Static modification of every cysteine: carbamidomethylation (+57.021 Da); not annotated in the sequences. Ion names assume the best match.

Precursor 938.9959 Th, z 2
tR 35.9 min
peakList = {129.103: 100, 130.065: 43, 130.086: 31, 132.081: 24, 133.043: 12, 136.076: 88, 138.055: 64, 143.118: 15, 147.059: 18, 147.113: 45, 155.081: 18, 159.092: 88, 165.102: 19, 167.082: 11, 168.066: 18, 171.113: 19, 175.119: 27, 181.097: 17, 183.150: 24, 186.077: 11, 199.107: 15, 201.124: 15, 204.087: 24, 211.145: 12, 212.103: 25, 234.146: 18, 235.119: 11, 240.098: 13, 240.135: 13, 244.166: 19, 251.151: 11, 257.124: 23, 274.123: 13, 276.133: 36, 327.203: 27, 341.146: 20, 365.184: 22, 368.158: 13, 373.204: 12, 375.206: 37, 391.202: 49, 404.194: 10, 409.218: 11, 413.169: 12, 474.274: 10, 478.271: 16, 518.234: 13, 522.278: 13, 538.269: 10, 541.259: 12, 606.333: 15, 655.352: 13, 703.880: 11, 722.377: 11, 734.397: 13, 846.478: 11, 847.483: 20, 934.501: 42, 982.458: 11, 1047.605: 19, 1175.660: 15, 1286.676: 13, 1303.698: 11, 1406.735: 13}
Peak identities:
y1 147.113
y2 234.146
y3 365.184
y4 478.271
y5 606.333
y6 734.397
y7 847.483
y8 934.501
y9 1047.605
y10 1175.660
y11 1303.698
b2 171.113
y1-H2O 129.103
y1-NH3 130.086
y11-NH3 1286.676
a2 143.118
VFQ internal 375.206
FQQ internal 404.194
Candidate sequences:
1. AVFQQQQLSLQQLMSK, fairly high
Modified residues: none
Chemical formula: C82H137N23O25S
Explained intensity: 32%
Bonds covered: 12 of 15
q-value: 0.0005
Protein match: L-type lectin-like domain-containing protein (M513_05374, A0A085M8X3)
Position in protein: 395-410
Species: Trichuris suis
Order not fixed by the main ion series: A1-V2, F3-Q5

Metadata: Species: Trichuris suis. The peptides come from proteins digested with trypsin. The measurements were made on Q Exactive.